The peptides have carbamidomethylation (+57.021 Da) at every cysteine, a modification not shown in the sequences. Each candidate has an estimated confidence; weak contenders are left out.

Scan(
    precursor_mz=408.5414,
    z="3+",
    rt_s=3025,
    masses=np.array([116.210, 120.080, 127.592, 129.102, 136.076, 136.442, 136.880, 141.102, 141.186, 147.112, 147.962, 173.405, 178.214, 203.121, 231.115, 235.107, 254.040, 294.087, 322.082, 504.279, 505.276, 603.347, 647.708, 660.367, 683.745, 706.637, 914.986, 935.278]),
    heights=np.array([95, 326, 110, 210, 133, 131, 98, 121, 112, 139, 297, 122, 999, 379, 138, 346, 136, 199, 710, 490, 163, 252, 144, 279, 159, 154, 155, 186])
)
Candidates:
1) MVDFAGVK(+114.04)DK: 98%
Mods: a diglycine remnant of ubiquitin on K8
Elemental formula: C53H86N14O17S
Calculated monoisotopic mass: 1222.6016 Da
Bonds covered: 5 of 9
Species: Homo sapiens
Labelled peaks: 120.08 [immonium F], 129.10 [y_1-H2O], 147.11 [y_1], 203.12 [a_2], 231.12 [b_2], 504.28 [y_3], 603.35 [y_4], 660.37 [y_5]

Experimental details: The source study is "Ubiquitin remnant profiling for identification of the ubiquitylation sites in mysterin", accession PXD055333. The sample comes from Homo sapiens. Sample conditions: strain: HEK293T; material: cells; extract: K-ε-GG ubiquitin remnant peptide enrichment. Enzyme used for proteolysis: trypsin. The measurements used Orbitrap Fusion Lumos as the mass spectrometer and HCD for fragmentation.